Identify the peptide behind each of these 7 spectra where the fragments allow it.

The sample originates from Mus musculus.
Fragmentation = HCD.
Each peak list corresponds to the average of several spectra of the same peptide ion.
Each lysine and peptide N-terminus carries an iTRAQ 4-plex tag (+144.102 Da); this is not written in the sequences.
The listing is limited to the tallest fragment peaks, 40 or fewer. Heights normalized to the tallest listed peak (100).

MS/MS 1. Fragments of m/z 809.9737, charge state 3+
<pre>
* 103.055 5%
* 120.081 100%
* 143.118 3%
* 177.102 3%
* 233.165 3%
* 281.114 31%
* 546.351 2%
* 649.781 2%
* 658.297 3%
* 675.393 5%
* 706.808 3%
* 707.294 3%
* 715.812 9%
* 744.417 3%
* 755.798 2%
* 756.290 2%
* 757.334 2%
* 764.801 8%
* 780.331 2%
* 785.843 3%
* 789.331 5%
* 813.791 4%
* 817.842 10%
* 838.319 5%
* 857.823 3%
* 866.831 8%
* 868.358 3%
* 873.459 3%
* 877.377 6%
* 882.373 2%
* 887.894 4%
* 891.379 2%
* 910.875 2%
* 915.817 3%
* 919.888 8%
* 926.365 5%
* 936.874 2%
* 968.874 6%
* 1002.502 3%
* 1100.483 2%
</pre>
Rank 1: KEES[Phospho]EES[Phospho]EDDM[Oxidation]GFGLFD
Reliability: near certain, 99%
Other candidates: n/a
Annotated peaks: {"imm F": 120.081, "y(2)": 281.114, "b(2)": 546.351, "b(8)-H3PO4++": 649.781, "b(3)": 675.393, "b(9)-H3PO4++": 707.294, "b(4)-H3PO4": 744.417, "b(10)-H3PO4++": 764.801, "b(10)++": 813.791, "b(11)-H3PO4++": 838.319, "b(12)-H3PO4++": 866.831, "b(5)-H3PO4": 873.459, "b(12)++": 915.817, "b(14)-H3PO4++": 968.874, "b(6)-H3PO4": 1002.502, "b(6)": 1100.483}

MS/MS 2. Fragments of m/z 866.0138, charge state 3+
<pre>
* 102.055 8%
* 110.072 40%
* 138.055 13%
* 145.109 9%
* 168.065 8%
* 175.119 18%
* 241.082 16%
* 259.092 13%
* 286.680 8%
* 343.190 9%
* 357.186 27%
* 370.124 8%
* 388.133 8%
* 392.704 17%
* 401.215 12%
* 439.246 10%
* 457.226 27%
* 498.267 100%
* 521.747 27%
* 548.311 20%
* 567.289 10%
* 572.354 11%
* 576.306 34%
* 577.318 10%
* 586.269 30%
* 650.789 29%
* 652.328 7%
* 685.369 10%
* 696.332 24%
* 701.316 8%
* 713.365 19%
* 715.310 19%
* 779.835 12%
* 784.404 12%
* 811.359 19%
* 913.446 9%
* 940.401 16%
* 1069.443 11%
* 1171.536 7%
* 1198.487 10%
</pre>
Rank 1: FFHHAEEEEEEEDES[Phospho]PPER
Reliability: near certain, 99%
Other candidates: n/a
Annotated peaks: {"imm E": 102.055, "imm H": 110.072, "whole tag": 145.109, "y(1)": 175.119, "internal EE-H2O": 241.082, "internal EE": 259.092, "b(4)++": 357.186, "internal EEE-H2O": 370.124, "internal EEE": 388.133, "b(5)++": 392.704, "y(3)": 401.215, "b(2)": 439.246, "b(6)++": 457.226, "y(4)": 498.267, "b(7)++": 521.747, "a(3)": 548.311, "y(5)-H3PO4": 567.289, "b(3)": 576.306, "b(3) isotope": 577.318, "b(8)++": 586.269, "b(9)++": 650.789, "a(4)": 685.369, "y(6)-H3PO4": 696.332, "b(4)": 713.365, "b(10)++": 715.310, "b(11)++": 779.835, "b(5)": 784.404, "y(7)-H3PO4": 811.359, "b(6)": 913.446, "y(8)-H3PO4": 940.401, "y(9)-H3PO4": 1069.443, "b(8)": 1171.536, "y(10)-H3PO4": 1198.487}

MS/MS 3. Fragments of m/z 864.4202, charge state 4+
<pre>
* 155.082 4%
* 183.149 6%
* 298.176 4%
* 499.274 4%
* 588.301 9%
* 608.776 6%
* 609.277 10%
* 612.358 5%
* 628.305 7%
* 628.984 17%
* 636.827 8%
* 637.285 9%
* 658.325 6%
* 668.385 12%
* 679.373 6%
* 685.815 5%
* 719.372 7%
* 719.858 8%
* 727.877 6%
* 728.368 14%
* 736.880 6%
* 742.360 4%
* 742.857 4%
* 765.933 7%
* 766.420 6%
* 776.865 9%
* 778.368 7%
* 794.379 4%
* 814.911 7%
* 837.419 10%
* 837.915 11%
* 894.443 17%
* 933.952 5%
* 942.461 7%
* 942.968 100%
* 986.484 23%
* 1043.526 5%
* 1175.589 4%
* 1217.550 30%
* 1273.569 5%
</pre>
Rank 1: RES[Phospho]LTSFGNGPLSPGGPSKPGGGGGGPGSSSTSR
Reliability: likely, 65%
Other candidates: RESLTS[Phospho]FGNGPLSPGGPSKPGGGGGGPGSSSTSR (long shot, 15%); RESLT[Phospho]SFGNGPLSPGGPSKPGGGGGGPGSSSTSR (long shot, 10%)
Annotated peaks (top candidate): {"internal GP": 155.082, "internal PLS": 298.176, "b(3)-H3PO4": 499.274, "b(10)-H3PO4++": 588.301, "b(9)++": 608.776, "y(15)++": 609.277, "b(4)-H3PO4": 612.358, "y(21)+++": 628.984, "b(11)-H3PO4++": 636.827, "b(10)++": 637.285, "internal PGGPSK": 668.385, "b(11)++": 685.815, "b(13)-H3PO4++": 736.880, "b(12)++": 742.360, "b(12)++ isotope": 742.857, "b(13)-H2O++": 776.865, "y(8)": 778.368, "y(18)++": 837.419, "y(18)++ isotope": 837.915, "y(20)++": 894.443, "y(21)++": 942.968, "y(22)++": 986.484, "b(10)-H3PO4": 1175.589, "y(15)": 1217.550, "b(10)": 1273.569}

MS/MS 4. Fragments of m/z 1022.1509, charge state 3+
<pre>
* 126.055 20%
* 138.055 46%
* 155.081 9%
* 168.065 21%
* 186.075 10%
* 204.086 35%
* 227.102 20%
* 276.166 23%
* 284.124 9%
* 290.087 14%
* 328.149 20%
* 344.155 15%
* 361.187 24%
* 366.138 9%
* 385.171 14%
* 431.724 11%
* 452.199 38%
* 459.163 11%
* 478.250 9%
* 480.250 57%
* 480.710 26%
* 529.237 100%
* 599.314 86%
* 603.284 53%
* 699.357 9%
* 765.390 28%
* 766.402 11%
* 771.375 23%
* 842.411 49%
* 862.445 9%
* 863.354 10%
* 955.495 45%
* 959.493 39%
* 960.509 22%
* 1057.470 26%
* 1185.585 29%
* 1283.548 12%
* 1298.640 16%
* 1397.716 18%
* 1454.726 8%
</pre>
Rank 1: GQGSEPAAITGGQVGPETPEPPPS[Phospho]PPETR
Reliability: very likely, 90%
Other candidates: n/a
Annotated peaks: {"internal GP": 155.081, "internal EP": 227.102, "y(2)": 276.166, "internal GPE": 284.124, "internal PET": 328.149, "internal TGGQ": 344.155, "internal SEPA": 385.171, "y(8)-H3PO4++": 431.724, "internal PPPS[Phospho]": 459.163, "y(9)-H3PO4++": 480.250, "y(8)++": 480.710, "y(9)++": 529.237, "y(5)": 599.314, "b(5)": 603.284, "y(7)-H3PO4": 765.390, "y(7)-H3PO4 isotope": 766.402, "b(7)": 771.375, "b(8)": 842.411, "y(8)-H3PO4": 862.445, "b(9)": 955.495, "y(9)-H3PO4": 959.493, "y(9)-H3PO4 isotope": 960.509, "y(9)": 1057.470, "y(11)-H3PO4": 1185.585, "b(13)": 1298.640, "b(14)": 1397.716, "b(15)": 1454.726}

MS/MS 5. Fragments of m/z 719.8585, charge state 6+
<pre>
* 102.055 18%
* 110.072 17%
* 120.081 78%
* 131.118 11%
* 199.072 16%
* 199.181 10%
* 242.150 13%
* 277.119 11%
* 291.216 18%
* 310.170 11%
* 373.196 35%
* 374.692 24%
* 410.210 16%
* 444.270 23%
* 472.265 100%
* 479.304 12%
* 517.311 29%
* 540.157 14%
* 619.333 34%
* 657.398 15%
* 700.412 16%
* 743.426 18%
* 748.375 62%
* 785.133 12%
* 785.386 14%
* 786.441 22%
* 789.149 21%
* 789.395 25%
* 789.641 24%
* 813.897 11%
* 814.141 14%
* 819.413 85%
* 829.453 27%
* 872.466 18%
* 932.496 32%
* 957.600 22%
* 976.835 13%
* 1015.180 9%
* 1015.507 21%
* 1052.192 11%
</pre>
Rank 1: GGNVFEALIQDDS[Phospho]EEEEEEEENRVLKPAKPEK
Reliability: very likely, 90%
Other candidates: n/a
Annotated peaks: {"imm E": 102.055, "imm F": 120.081, "internal IQ": 242.150, "internal FE": 277.119, "y(1)": 291.216, "b(3)": 373.196, "a(4)": 444.270, "b(4)": 472.265, "y(6)++": 479.304, "y(3)": 517.311, "b(5)": 619.333, "y(13)+++": 657.398, "y(14)+++": 700.412, "y(15)+++": 743.426, "b(6)": 748.375, "y(16)+++": 786.441, "b(7)": 819.413, "y(17)+++": 829.453, "y(18)+++": 872.466, "b(8)": 932.496, "y(6)": 957.600}

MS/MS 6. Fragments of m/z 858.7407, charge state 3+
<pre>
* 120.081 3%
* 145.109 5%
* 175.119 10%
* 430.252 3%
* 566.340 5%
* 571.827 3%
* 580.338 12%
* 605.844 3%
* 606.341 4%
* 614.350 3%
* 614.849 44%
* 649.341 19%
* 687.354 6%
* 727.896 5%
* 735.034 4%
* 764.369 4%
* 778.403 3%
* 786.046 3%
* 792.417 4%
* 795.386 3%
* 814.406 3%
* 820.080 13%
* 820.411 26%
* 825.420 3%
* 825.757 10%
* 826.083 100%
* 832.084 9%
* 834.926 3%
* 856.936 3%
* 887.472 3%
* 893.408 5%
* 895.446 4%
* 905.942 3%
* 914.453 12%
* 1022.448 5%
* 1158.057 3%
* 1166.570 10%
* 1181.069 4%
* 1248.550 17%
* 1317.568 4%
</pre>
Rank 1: ERQESLKS[Phospho]PEEEDQQAFR
Reliability: near certain, 99%
Other candidates: n/a
Annotated peaks: {"imm F": 120.081, "whole tag": 145.109, "y(1)": 175.119, "b(2)": 430.252, "b(7)-NH3++": 571.827, "b(7)++": 580.338, "b(8)-H3PO4++": 614.849, "y(5)": 649.341, "b(4)": 687.354, "b(10)-H3PO4++": 727.896, "y(6)": 764.369, "b(11)-H3PO4++": 792.417, "y(12)-H3PO4++": 795.386, "precursor-H3PO4+++": 826.083, "b(12)-H3PO4++": 856.936, "b(6)": 887.472, "y(7)": 893.408, "y(14)-H3PO4++": 895.446, "b(13)-H3PO4++": 914.453, "y(8)": 1022.448, "y(10)": 1248.550, "y(11)-H3PO4": 1317.568}

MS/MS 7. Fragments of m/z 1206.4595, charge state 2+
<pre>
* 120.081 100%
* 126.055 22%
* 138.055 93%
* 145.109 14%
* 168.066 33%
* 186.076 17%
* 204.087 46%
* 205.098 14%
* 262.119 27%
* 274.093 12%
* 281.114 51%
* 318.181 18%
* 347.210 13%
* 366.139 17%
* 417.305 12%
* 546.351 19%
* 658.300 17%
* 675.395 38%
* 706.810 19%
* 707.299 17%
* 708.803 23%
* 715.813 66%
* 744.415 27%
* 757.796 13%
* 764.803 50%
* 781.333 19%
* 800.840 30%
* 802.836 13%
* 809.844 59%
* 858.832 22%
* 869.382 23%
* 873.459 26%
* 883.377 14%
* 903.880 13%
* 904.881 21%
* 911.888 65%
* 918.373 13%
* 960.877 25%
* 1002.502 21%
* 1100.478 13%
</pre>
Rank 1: KEES[Phospho]EES[Phospho]EDDMGFGLFD
Reliability: near certain, 99%
Other candidates: n/a
Annotated peaks: {"imm F": 120.081, "whole tag": 145.109, "internal GFG": 262.119, "y(2)": 281.114, "internal FGL": 318.181, "b(1)": 417.305, "b(2)": 546.351, "b(3)": 675.395, "b(4)-H3PO4": 744.415, "b(10)-H3PO4++": 764.803, "b(12)-H3PO4++": 858.832, "b(5)-H3PO4": 873.459, "b(14)-H3PO4++": 960.877, "b(6)-H3PO4": 1002.502, "b(6)": 1100.478}